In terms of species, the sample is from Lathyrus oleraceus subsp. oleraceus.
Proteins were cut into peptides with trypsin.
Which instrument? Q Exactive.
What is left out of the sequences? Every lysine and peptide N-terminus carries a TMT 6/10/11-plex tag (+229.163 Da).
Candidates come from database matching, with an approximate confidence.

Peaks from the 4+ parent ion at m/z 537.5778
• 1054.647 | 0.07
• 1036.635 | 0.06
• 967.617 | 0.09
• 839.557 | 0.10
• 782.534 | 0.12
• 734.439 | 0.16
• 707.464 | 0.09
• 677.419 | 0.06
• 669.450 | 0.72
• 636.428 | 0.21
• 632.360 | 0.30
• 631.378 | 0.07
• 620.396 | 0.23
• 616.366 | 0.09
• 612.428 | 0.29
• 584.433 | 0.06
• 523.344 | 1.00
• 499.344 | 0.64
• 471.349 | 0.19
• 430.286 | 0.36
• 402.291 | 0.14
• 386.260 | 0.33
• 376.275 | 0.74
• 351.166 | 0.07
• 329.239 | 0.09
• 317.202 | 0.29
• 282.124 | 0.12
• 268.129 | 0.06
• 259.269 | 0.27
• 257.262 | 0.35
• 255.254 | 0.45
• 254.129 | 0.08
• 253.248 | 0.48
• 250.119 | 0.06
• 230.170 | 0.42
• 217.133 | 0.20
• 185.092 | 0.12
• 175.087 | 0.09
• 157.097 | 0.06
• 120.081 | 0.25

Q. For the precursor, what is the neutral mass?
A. In daltons, 2146.282, from (m/z − 1.00728) × 4.

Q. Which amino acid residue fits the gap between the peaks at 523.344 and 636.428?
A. A difference of 113.084 is observed; it matches leucine or isoleucine (L/I), residue mass 113.084.

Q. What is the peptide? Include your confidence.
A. VGLIGLGQSPSTTALFK
Posterior probability: 99%
Alternative assignments: none found

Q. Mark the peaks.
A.
* 120.08 = immonium F
* 157.10 = int. SP-CO
* 185.09 = int. SP
* 230.17 = cleaved tag
* 329.24 = b1
* 376.28 = y1
* 386.26 = b2
* 471.35 = a3
* 499.34 = b3
* 523.34 = y2
* 584.43 = a4
* 612.43 = b4
* 636.43 = y3
* 669.45 = b5
* 707.46 = y4
* 782.53 = b6
* 839.56 = b7
* 967.62 = b8
* 1036.64 = b9-H2O
* 1054.65 = b9

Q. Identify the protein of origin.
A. Cytosol aminopeptidase domain-containing protein (KIW84_040262, A0A9D4X719, Pisum sativum), residues 150 to 166.

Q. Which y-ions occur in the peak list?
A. y1, y2, y3 and y4.

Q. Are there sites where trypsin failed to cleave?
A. The peptide contains none.

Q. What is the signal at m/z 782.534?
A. The ion observed at m/z 782.534 is b6. It represents the first 6 residues (VGLIGL), charge 1+.